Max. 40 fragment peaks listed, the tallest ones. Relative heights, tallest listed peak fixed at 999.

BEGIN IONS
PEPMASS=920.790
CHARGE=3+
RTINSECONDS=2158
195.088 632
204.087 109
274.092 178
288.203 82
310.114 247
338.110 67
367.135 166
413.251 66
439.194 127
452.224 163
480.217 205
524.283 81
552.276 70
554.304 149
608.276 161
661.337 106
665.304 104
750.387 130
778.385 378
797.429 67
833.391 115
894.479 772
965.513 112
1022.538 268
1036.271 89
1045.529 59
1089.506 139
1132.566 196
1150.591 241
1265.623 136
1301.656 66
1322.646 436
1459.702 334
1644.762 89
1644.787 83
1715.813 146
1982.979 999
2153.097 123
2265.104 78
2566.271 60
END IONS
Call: GHN[Deamidated]GLQGLPGLAGQHGDQGAPGSVGPAGPR
How sure: near certain, 99%
Mods: deamidation on N3 | Molecular formula: C116H182N40O39 | Calculated monoisotopic mass: 2759.3488 Da | Cleavages seen: 18 of 29 | Organism: Canis lupus | Precursor neutral mass: 2759.348 Da | Residues whose order the peaks leave open: G1-H2, P9-L11, G13-Q14, G22-V24, G25-R30
Interpreted peaks:
  195.088 b2
  310.114 b3
  367.135 b4
  452.224 a5
  480.217 b5
  524.283 int. PGLAGQ
  554.304 y6
  608.276 b6
  665.304 b7
  750.387 a8
  778.385 b8
  797.429 y9
  894.479 y10
  965.513 y11
  1022.538 y12
  1045.529 b11
  1150.591 y13
  1265.623 y14
  1301.656 b14
  1322.646 y15
  1459.702 y16
  1644.787 y18
  1715.813 y19
  1982.979 y22
  2153.097 y24
  2566.271 y28

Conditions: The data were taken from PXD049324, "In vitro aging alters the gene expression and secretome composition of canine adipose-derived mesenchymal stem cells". Sample source (organism): Canis lupus familiaris. The study asks how in vitro aging (serial passaging) of canine adipose-derived mesenchymal stem cells changes their gene expression and secretome. Conditioned serum-free medium was collected from cells of six donors at passages 3 and 6 and analysed by LC-MS/MS proteomics. The sample: strain: adipose-derived mesenchymal stem cells; material: secretome (conditioned culture medium); health: healthy donor; medium: serum-free DMEM low glucose, 48 h; extract: TCA/deoxycholate protein precipitation, trypsin digest. Protease: trypsin. These spectra were measured on Q Exactive Plus.